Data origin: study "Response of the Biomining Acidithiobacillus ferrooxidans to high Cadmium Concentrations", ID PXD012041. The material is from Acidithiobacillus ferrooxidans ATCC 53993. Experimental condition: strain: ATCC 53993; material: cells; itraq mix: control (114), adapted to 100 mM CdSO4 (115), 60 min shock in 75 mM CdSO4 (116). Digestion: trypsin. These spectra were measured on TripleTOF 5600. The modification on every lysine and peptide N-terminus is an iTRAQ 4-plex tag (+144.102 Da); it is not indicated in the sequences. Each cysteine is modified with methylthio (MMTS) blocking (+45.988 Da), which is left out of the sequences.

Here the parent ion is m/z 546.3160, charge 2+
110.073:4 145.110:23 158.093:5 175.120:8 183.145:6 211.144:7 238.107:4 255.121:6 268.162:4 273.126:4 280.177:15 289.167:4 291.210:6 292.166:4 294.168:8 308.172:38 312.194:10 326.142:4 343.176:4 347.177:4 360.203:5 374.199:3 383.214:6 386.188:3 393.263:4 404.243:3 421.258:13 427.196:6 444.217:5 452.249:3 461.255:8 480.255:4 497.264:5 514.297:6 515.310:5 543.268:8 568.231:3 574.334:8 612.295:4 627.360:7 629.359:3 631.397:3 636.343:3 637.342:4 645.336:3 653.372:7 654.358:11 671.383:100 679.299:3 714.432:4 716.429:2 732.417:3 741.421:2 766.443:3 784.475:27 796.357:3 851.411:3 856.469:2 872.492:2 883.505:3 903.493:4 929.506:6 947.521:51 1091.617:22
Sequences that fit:
1. YIPLTANR | firm, 99%
Cleavages seen: 7 of 7
Organism: Acidithiobacillus ferrooxidans
Measured neutral mass: 1090.617 Da
Interpreted peaks: y1 at 175.120; y2 at 289.167; y3 at 360.203; y4 at 461.255; y5 at 574.334; y6 at 671.383; y7 at 784.475; b1 at 308.172; b2 at 421.258; b4 at 631.397; y1-NH3 at 158.093; y3-NH3 at 343.176; y4-NH3 at 444.217; y6-H2O at 653.372; y6-NH3 at 654.358; y7-H2O at 766.443; b5-H2O at 714.432; a1 at 280.177; a2 at 393.263; internal-IP at 211.144; internal-PLT at 312.194; intact tag at 145.110